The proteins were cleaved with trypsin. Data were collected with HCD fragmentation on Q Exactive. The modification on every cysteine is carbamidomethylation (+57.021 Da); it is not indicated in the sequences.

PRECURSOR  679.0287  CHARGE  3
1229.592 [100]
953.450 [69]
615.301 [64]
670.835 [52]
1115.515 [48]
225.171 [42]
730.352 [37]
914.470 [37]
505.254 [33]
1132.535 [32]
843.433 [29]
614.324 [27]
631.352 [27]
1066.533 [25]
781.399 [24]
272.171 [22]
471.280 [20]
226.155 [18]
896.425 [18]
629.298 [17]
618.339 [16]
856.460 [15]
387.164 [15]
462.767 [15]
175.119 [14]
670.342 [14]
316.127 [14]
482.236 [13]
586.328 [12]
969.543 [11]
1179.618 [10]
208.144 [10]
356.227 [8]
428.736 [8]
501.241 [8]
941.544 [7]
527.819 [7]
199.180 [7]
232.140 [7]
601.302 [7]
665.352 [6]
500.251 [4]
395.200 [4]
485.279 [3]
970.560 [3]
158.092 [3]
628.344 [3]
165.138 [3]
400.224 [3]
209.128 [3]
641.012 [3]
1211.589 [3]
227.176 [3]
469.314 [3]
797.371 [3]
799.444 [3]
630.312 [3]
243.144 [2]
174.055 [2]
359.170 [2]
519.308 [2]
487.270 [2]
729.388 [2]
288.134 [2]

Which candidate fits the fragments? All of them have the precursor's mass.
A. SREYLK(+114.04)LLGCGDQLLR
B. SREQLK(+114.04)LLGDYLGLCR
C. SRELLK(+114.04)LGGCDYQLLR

SREQLK(+114.04)LLGDYLGLCR (B). b and y ions with a match: 1 for A, 14 for B and 1 for C.

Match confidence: 0.99
Assigned peaks: 158.092 is y1-NH3, 175.119 is y1, 428.736 is b6++, 469.314 is LK(+114.04)L internal, 485.279 is b7++, 501.241 is b4, 505.254 is y4, 586.328 is a5, 614.324 is b5, 618.339 is y5, 781.399 is y6, 856.460 is b6, 896.425 is y7, 953.450 is y8, 969.543 is b7, 1066.533 is y9, 1179.618 is y10